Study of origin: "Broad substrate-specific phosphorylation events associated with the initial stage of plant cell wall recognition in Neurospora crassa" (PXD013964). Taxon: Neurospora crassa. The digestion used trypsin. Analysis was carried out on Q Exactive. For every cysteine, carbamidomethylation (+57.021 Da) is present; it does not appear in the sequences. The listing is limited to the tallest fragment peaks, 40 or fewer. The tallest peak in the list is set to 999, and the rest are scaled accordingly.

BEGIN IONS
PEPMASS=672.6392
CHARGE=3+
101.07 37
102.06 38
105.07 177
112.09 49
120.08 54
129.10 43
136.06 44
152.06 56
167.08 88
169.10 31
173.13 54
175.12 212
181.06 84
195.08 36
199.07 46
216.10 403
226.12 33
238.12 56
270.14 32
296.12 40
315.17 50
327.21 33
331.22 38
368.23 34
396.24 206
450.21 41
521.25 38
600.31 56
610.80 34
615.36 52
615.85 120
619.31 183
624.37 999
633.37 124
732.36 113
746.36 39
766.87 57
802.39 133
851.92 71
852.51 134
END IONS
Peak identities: 101.07 imm. Q; 102.06 imm. E; 112.09 imm. R-NH3; 120.08 imm. F; 175.12 y1+; 199.07 b2-NH3+; 216.10 b2+; 315.17 b3+; 331.22 y2+; 610.80 y10-NH3++; 619.31 y10++; 732.36 y12++; 766.87 y13-H3PO4++; 802.39 y14-H3PO4++; 851.92 y15-H3PO4++
Assignment: SQVAS[+79.9663]PEPFQQYGGERR [good]
Mods: phosphorylation on S5
Precursor error: +2.9 ppm
Backbone bonds with an ion: 6 of 16
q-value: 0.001
Measured neutral mass: 2014.896 Da
Order taken from the database: S1-Q2, A4-S5, P6-E7, P8-E15